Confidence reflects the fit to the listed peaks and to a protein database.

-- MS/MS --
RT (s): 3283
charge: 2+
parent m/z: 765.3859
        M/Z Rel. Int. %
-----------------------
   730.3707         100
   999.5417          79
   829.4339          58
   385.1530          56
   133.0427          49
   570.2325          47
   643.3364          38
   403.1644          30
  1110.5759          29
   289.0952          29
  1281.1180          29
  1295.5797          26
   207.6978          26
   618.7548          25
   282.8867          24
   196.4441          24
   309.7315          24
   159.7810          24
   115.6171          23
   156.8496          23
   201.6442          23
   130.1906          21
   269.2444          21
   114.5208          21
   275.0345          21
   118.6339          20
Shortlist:
  ELC(+57.02)QGLVSGPGGVEK 90%
PTMs: carbamidomethylation on C3
Mass error: +1.1 ppm
Cleavages seen: 5 of 14
Source protein: Nucleoporin 205 (NUP205, A0A671U7X7)
Position in protein: 1831-1845
Taxon: Sparus aurata
Ions assigned:
immonium C(cam): 133.04
int. C(+57.02)Q: 289.10
b3-H2O: 385.15
b3: 403.16
b5-H2O: 570.23
y7: 643.34
y8: 730.37
y9: 829.43
y11: 999.54
y12-NH3: 1110.58

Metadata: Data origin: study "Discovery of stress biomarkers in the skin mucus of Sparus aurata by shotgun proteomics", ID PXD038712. Derived from Sparus aurata. Protease for the digest: trypsin. The mass spectrometer used for acquisition was Q Exactive.